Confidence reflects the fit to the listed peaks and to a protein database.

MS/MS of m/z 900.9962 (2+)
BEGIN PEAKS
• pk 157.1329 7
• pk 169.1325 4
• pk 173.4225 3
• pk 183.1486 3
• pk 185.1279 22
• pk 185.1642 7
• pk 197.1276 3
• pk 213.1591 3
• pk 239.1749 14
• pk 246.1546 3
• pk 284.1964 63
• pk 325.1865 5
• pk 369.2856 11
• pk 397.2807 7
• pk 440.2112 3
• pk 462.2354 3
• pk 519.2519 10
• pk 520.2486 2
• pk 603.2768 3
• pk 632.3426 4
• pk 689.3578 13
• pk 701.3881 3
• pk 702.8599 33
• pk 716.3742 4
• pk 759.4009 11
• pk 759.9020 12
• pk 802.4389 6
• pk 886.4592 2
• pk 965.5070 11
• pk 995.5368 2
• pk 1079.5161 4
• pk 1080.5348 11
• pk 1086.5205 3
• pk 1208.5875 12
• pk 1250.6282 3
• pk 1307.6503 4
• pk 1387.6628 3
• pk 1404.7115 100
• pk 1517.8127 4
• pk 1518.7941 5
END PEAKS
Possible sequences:
- LAVIPVQDYLGLGSEAR (prob. 0.99)
Calculated mass: 1799.9781 Da
Bond coverage: 13 of 16
From protein: 4-alpha-glucanotransferase (malQ, C0D831)
Residues: 459-475
Protein's organism: [Clostridium] asparagiforme
Observed mass: 1799.978 Da
What each peak is:
m/z 1404.7115: y13
m/z 284.1964: b3
m/z 702.8599: y13^2
m/z 185.1279: b2
m/z 689.3578: y7
m/z 759.9020: y14^2 isotope
m/z 1208.5875: y11
m/z 759.4009: y14^2
m/z 369.2856: a4
m/z 965.5070: y9
m/z 1080.5348: y10
m/z 519.2519: y5
m/z 157.1329: a2
m/z 185.1642: VI-CO internal
m/z 397.2807: b4
m/z 802.4389: y8
m/z 325.1865: PVQ internal
m/z 169.1325: PV-CO internal
m/z 1307.6503: y12
m/z 1517.8127: y14
m/z 632.3426: y6
m/z 197.1276: PV internal
m/z 603.2768: PVQDY internal
m/z 440.2112: PVQD internal
m/z 1387.6628: y13-NH3
m/z 462.2354: y4
m/z 246.1546: y2
m/z 213.1591: VI internal

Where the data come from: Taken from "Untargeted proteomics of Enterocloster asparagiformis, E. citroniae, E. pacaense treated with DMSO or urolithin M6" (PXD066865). The sample: material: cell lysate; treatment: vehicle (DMSO); time: 4 h. The proteins were cleaved with trypsin. Instrument | Orbitrap Fusion.